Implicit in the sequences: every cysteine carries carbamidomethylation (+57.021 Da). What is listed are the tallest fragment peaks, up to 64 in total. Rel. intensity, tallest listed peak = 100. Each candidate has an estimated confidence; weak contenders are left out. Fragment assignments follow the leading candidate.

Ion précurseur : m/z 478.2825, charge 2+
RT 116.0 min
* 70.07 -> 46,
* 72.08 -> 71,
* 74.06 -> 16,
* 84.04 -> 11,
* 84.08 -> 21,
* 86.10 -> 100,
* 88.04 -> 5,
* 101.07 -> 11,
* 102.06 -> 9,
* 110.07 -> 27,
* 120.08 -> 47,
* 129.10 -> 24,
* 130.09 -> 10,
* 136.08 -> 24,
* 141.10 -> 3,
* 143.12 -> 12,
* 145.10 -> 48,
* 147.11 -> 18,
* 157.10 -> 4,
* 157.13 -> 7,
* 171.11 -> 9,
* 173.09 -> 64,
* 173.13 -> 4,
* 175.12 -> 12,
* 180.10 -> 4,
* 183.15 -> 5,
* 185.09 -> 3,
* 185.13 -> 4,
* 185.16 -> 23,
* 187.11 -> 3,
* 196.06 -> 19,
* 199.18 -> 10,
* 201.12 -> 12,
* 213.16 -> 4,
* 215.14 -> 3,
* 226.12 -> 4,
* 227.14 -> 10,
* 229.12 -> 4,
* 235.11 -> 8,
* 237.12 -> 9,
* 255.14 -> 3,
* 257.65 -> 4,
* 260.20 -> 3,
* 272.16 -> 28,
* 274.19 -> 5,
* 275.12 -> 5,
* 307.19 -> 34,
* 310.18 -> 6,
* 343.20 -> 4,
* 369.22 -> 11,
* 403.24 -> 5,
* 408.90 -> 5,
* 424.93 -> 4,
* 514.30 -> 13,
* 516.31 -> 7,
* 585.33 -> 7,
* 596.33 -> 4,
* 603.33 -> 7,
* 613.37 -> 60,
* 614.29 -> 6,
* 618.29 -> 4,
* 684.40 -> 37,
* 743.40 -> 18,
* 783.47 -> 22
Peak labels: y(1)+ +R (175.12) | y(4)+ +LEP (514.30) | y(4)++ (257.65) | y(7)+ +GAT (743.40) | b(2)+ +LV (213.16) | y(2)-NH3+ (255.14) | a(2)+ (185.16) | internal GATL (343.20) | immonium P (70.07) | immonium V (72.08) | immonium T (74.06) | immonium E-H2O (84.04) | immonium L/I (86.10) | immonium E (102.06)
Putative peptide: LVGATLEPR (90%)
Mods: none
Formula: C42H74N12O13
Calculated monoisotopic mass: 954.5498 Da
Precursor mass error: +0.6 ppm
Cleavages seen: 3 of 8
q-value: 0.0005
Organism: Danio rerio
Order taken from the database: L1-V2, G3-T5, L6-P8

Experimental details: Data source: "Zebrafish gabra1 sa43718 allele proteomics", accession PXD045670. The sample material stems from Danio rerio. Sample conditions: material: whole brain homogenate. Digestion was done with trypsin. Recorded on Q Exactive.